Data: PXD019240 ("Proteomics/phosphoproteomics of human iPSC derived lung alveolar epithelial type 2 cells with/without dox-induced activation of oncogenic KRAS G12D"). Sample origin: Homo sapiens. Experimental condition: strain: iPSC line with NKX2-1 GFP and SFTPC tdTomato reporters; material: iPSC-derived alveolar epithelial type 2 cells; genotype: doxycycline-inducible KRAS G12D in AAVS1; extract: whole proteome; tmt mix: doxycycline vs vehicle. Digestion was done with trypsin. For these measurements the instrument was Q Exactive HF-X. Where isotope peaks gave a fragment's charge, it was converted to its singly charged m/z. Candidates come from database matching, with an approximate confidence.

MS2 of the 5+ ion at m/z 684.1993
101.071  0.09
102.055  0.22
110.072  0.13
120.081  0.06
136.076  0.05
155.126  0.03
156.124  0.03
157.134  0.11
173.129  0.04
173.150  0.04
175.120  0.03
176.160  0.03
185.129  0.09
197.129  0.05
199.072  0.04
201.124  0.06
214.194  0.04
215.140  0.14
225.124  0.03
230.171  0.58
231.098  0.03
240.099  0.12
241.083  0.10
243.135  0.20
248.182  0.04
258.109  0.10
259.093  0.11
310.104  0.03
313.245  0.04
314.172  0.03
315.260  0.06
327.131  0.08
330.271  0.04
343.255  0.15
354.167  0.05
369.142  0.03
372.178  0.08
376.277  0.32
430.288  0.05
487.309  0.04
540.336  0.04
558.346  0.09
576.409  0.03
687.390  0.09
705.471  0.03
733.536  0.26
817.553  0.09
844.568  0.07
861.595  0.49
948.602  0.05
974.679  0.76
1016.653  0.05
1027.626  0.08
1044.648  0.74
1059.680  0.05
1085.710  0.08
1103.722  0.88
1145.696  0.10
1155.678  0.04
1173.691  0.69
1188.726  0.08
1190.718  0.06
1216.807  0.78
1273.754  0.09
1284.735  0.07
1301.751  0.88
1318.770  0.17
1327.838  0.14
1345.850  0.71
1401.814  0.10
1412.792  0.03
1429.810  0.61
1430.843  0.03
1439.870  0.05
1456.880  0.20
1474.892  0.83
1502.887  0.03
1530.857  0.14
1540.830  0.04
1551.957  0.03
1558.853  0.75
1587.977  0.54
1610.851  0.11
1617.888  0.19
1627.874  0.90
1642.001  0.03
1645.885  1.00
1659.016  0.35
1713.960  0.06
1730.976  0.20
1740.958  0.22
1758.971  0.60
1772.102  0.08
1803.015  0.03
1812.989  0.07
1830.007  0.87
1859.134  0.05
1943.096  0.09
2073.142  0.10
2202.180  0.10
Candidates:
1. (+229.16)-ISQEK(+229.16)EQQESLALEELELQK(+229.16)K(+229.16) [99%]
Modified residues: a TMT 6/10/11-plex tag on the N-terminus, a TMT 6/10/11-plex tag on K5, a TMT 6/10/11-plex tag on K20 and a TMT 6/10/11-plex tag on K21
Theoretical neutral mass: 3415.9585 Da
Bonds covered: 20 of 20
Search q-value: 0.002
Protein: Golgin subfamily A member 4 (GOLGA4, Q13439)
Residues whose order the peaks leave open: none
Peak assignments: 101.071 [immonium Q], 102.055 [immonium E], 157.134 [internal LA-CO], 173.129 [internal SL-CO], 185.129 [internal LA], 201.124 [internal SL], 215.140 [internal LE-CO], 225.124 [internal LE-H2O], 230.171 [cleaved tag], 231.098 [internal EE-CO], 240.099 [internal QE-H2O], 241.083 [internal EE-H2O], 243.135 [internal LE], 258.109 [internal QE], 259.093 [internal EE], 314.172 [internal ALE], 315.260 [a1], 343.255 [b1], 354.167 [internal LEE-H2O], 372.178 [internal LEE], 376.277 [y1], 430.288 [b2], 487.309 [internal EK(+229.16)], 540.336 [b3-H2O], 558.346 [b3], 687.390 [b4], 733.536 [y2], 844.568 [y3-NH3], 861.595 [y3], 974.679 [y4], 1016.653 [a5], 1027.626 [b5-NH3], 1044.648 [b5], 1085.710 [y5-H2O], 1103.722 [y5], 1145.696 [a6], 1155.678 [b6-H2O], 1173.691 [b6], 1216.807 [y6], 1273.754 [a7], 1284.735 [b7-NH3], 1301.751 [b7], 1327.838 [y7-H2O], 1345.850 [y7], 1401.814 [a8], 1412.792 [b8-NH3], 1429.810 [b8], 1456.880 [y8-H2O], 1474.892 [y8], 1530.857 [a9], 1540.830 [b9-H2O], 1558.853 [b9], 1587.977 [y9], 1617.888 [a10], 1627.874 [b10-H2O], 1642.001 [y10-NH3], 1645.885 [b10], 1659.016 [y10], 1730.976 [a11], 1740.958 [b11-H2O], 1758.971 [b11], 1772.102 [y11], 1812.989 [b12-NH3], 1830.007 [b12], 1859.134 [y12], 1943.096 [b13]